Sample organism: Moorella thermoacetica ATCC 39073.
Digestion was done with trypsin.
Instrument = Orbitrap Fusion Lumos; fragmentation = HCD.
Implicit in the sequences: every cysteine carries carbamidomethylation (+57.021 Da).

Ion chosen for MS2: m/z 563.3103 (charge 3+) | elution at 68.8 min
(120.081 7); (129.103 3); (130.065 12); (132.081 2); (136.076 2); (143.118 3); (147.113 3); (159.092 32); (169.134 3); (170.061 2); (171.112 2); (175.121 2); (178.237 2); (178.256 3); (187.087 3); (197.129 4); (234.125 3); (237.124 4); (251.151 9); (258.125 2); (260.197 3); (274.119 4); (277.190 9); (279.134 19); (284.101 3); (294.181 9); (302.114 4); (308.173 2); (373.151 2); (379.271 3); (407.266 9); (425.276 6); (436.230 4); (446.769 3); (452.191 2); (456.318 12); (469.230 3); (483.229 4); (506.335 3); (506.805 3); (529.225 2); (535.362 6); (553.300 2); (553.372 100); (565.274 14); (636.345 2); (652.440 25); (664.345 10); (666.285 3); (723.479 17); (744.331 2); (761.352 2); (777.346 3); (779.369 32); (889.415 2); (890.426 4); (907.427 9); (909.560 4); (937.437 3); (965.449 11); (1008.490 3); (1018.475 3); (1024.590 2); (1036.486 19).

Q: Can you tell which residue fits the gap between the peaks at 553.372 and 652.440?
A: They sit 99.068 apart, and that matches valine (V) (residue mass 99.068).

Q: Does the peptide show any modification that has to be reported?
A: Nope.

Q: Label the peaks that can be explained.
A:
* 553.372 = y_5
* 779.369 = b_7
* 159.092 = Imm-W
* 652.440 = y_6
* 1036.486 = b_9
* 723.479 = y_7
* 565.274 = b_5
* 456.318 = y_4
* 965.449 = b_8
* 664.345 = b_6
* 251.151 = b_2
* 407.266 = internal-PPVI
* 277.190 = y_5++
* 294.181 = internal-VPP
* 483.229 = b_8++
* 197.129 = internal-VP
* 302.114 = internal-DW
* 909.560 = y_8
* 436.230 = b_4
* 274.119 = internal-DW-CO
* 446.769 = y_8-NH3++
* 169.134 = internal-VP-CO
* 143.118 = internal-AV-CO
* 1018.475 = b_9-H2O
* 260.197 = y_2
* 147.113 = y_1
* 1008.490 = a_9
* 129.103 = y_1-H2O
* 258.125 = internal-WA
* 308.173 = b_3
* 452.191 = internal-HGQE
* 1024.590 = y_9
* 373.151 = internal-DWA
* 761.352 = b_7-H2O
* 636.345 = a_6
* 171.112 = internal-AV

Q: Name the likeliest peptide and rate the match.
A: LHGQEVDWAVPPVIK 0.99

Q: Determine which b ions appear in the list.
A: b2, b3, b4, b5, b6, b7, b8 and b9.